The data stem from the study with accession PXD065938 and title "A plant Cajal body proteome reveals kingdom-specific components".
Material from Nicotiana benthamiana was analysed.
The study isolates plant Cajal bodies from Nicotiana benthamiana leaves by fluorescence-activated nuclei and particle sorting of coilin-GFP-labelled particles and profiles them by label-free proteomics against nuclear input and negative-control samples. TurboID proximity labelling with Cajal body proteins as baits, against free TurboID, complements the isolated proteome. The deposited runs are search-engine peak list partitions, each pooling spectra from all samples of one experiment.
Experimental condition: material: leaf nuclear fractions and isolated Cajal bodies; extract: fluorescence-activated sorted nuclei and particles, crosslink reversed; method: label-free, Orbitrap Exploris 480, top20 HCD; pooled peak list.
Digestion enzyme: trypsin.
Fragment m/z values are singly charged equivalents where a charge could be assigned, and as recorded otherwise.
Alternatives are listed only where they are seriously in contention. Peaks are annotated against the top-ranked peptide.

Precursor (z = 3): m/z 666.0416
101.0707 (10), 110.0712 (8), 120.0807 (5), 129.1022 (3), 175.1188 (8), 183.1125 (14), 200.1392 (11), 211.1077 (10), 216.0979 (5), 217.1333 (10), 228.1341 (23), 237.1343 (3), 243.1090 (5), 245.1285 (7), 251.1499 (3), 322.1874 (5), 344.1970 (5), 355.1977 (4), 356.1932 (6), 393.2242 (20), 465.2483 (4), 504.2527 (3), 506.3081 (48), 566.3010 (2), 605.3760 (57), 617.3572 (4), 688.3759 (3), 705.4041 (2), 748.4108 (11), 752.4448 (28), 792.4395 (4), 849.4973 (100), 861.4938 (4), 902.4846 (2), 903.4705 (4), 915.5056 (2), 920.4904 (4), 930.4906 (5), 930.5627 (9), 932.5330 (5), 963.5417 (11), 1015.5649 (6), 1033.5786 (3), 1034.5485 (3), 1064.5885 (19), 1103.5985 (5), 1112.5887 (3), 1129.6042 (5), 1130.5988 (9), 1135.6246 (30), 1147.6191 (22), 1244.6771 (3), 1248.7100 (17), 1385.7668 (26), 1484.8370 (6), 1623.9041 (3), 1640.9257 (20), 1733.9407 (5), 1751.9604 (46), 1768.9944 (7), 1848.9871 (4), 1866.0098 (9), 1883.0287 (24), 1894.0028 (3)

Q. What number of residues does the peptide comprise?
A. Its length is 18 residues.

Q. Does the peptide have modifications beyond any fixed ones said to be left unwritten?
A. The answer is no.

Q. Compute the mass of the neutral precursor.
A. In daltons, 1995.103, from (m/z − 1.00728) × 3.

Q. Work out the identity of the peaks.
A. 175.12 = y1 +R, 322.19 = y2 +F, 393.22 = y3 +A, 506.31 = y4 +L, 605.38 = y5 +V, 752.44 = y6 +F, 849.50 = y7 +P, 963.54 = y8 +N, 1064.59 = y9 +T, 1135.62 = y10 +A, 1248.71 = y11 +L, 1385.77 = y12 +H, 1484.84 = y13 +V, 1640.93 = y15 +GV, 1768.99 = y16 +Q, 1883.03 = y17 +N, 228.13 = b2 +LN, 356.19 = b3 +Q, 748.41 = b7, 861.49 = b8 +L, 932.53 = b9 +A, 1033.58 = b10 +T, 1147.62 = b11 +N, 1244.68 = b12 +P, 1623.90 = y15-NH3, 1751.96 = y16-NH3, 1866.01 = y17-NH3, 211.11 = b2-NH3, 915.51 = b9-NH3, 1015.56 = b10-H2O, 1129.60 = b11-H2O, 1130.60 = b11-NH3, 200.14 = a2, 216.10 = internal-TN, 217.13 = internal-PF-CO, 237.13 = internal-VH, 243.11 = internal-NQ, 245.13 = internal-PF, 251.15 = internal-HL, 344.20 = internal-PFV, 101.07 = Imm-Q, 110.07 = Imm-H, 120.08 = Imm-F

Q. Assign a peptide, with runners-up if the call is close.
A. LNQGVVHLATNPFVLAFR 99%

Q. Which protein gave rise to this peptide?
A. Elongation factor Ts, mitochondrial (LOC104245598, A0A1U7Y8T5, Nicotiana sylvestris), residues 339 to 356 (shared; other genes: 1).

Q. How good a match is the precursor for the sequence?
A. Theory gives m/z 666.0424; the error is then -1.2 ppm.